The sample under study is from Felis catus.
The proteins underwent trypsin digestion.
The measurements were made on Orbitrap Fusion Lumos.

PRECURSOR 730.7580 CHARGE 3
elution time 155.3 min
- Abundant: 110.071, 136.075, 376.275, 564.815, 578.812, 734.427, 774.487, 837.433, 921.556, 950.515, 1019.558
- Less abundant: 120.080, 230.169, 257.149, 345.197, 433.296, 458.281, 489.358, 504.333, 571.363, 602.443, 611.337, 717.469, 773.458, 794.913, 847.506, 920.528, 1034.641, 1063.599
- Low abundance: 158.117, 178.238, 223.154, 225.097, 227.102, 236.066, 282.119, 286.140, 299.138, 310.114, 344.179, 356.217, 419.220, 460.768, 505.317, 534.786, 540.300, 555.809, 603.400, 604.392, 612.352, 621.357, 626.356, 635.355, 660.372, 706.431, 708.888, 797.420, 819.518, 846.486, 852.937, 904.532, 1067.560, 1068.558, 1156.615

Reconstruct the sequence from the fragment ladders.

In neutral form, the 3+ precursor at m/z 730.7580 has a mass of 2189.252 Da.

y ladder as read from the C-terminus, with water plus a proton (19.018) as the base:
y1 376.275: +357.257 = K(+229.16)
y2 489.358: +113.083 = L/I
y3 602.443: +113.085 = L/I
y4 717.469: +115.026 = D
y5 774.487: +57.018 = G
y6 921.556: +147.069 = F
y7 1034.641: +113.085 = L/I
Remainder from the last y ion to MH+: 1155.62 = a gap that this step does not resolve

We read the b series from the N-terminus, starting from a proton (1.007):
b1 345.197: +344.190 = D with the terminal +229.16
b2 458.281: +113.084 = L/I
b3 571.363: +113.082 = L/I
b4 734.427: +163.064 = Y
b5 847.506: +113.079 = L/I
b6 904.532: +57.026 = G
b7 1019.558: +115.026 = D
b8 1156.615: +137.057 = H

This spectrum was matched to [TMT6plex]-DILYIGDHIFGDILK[TMT6plex], which has a computed mass of 2189.250 Da. The ladders do not distinguish L from I.

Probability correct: 0.99
What each peak is:
y1: 376.275
y2: 489.358
y3: 602.443
y4: 717.469
y5: 774.487
y6: 921.556
y7: 1034.641
b1: 345.197
b2: 458.281
b3: 571.363
b4: 734.427
b5: 847.506
b6: 904.532
b7: 1019.558
b8: 1156.615
b8++: 578.812
b9++: 635.355
b10++: 708.888
b12++: 794.913
a4: 706.431
a5: 819.518
int IGD: 286.140
int GDH: 310.114
imm. H: 110.071
imm. F: 120.080
imm. Y: 136.075
intact tag: 230.169
Likely also present: [TMT6plex]-TSLELFM[Oxidation]YLNEVAGK[TMT6plex] (3+), giving y2 433.296, y3 504.333, y4 603.400, b4 660.372, b5 773.458, y6 846.486, b6 920.528, b7 1067.560